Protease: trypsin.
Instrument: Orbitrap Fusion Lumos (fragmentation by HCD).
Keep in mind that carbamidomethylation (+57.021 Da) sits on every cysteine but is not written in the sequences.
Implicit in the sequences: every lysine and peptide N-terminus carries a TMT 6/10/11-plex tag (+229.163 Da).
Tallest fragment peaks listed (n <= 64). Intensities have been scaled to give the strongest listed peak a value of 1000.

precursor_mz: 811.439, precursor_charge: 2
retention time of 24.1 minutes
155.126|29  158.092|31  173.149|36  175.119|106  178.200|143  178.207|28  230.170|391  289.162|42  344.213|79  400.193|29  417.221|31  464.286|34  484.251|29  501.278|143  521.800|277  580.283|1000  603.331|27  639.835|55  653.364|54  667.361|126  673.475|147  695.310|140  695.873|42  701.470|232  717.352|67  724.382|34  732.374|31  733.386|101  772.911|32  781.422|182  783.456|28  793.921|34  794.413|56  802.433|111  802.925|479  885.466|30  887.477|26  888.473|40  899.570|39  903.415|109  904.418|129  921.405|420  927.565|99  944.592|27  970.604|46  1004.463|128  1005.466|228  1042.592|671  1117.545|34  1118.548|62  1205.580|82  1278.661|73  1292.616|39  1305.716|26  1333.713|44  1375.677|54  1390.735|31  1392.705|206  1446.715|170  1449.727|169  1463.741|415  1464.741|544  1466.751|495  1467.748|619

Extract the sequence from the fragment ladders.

From precursor m/z 811.439 and charge 2+, the neutral mass comes to 1620.863 Da.

y series read C-terminus first; origin at water plus a proton (19.018):
y1 175.119: +156.101 = R
y? 289.162: +114.043 = possibly N, or G + G
y? 417.221: +128.059 = Q
y? 580.283: +163.062 = Y
y? 695.310: +115.027 = D
y? 921.405: +226.095 = a mass that would fit E + P
y? 1278.661: +357.256 = K(+229.16)
From the final y ion to the whole peptide (MH+): 343.21 = N with the terminal +229.16

The b ions, taken from the N-terminus, build up from a proton (1.007):
b1 344.213: +343.206 = N with the terminal +229.16
b2 701.470: +357.257 = K(+229.16)
b4 927.565: +226.095 = a mass that would fit E + P
b5 1042.592: +115.027 = D
b7 1333.713: +291.121 = a mass that would fit Q + Y
b8 1390.735: +57.022 = G
From the last b ion to the whole peptide (MH+ - H2O): 213.13 = a mass that would fit G + R, or N + V

Across the two ladders, b 1390.735 to the complement of y 175.119: 57.02 = G

Putting the steps together: NK<226.095>DYQGGR. This is not a full sequence.

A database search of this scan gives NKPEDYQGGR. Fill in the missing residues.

The gap of 226.095 is PE, calculated 226.095.
Calculated mass 1620.863 Da; observed 1620.863 Da.

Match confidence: confident
Annotation:
ion	m/z
y1 +R	175.12
y3 +GG	289.16
y4 +Q	417.22
y5 +Y	580.28
y6 +D	695.31
y8 +PE	921.41
y9 +K	1278.66
y9^2	639.84
b1 +N	344.21
b2 +K	701.47
b4 +PE	927.57
b5 +D	1042.59
b5^2	521.80
b6^2 +Y	603.33
b7 +Q	1333.71
b7^2	667.36
b8 +G	1390.74
b8^2	695.87
b9^2 +G	724.38
y1-17	158.09
y4-17	400.19
a2	673.48
a4	899.57
a7	1305.72
precursor-18^2	802.43
precursor-17^2	802.93
whole tag	230.17